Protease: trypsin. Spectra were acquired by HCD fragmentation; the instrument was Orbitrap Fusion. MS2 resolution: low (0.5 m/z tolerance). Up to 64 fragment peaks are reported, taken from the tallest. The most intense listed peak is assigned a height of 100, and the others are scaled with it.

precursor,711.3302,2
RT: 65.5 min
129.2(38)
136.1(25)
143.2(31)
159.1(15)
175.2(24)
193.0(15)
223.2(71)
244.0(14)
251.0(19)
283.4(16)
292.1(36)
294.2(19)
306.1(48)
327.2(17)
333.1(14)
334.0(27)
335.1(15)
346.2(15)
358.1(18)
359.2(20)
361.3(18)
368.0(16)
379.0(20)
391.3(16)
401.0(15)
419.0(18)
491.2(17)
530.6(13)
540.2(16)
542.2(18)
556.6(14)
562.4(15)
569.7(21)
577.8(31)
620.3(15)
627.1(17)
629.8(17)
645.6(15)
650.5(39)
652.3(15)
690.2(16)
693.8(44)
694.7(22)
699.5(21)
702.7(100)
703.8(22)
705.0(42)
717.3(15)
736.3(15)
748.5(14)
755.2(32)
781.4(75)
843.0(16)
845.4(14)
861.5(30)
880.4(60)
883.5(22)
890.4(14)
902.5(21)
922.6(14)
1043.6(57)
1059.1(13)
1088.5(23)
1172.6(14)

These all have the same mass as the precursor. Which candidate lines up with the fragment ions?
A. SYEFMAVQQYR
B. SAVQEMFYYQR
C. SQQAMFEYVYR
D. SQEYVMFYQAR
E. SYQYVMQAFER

E

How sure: confident, 99%
Interpreted peaks: prec-H2O++ (702.7), y6+ (781.4), a2+ (223.2), y7+ (880.4), y8+ (1043.6), y5+ (650.5), Imm-Y (136.1), y1+ (175.2), b7-NH3+ (883.5), b3-H2O+ (361.3), b4+ (542.2), y6++ (391.3)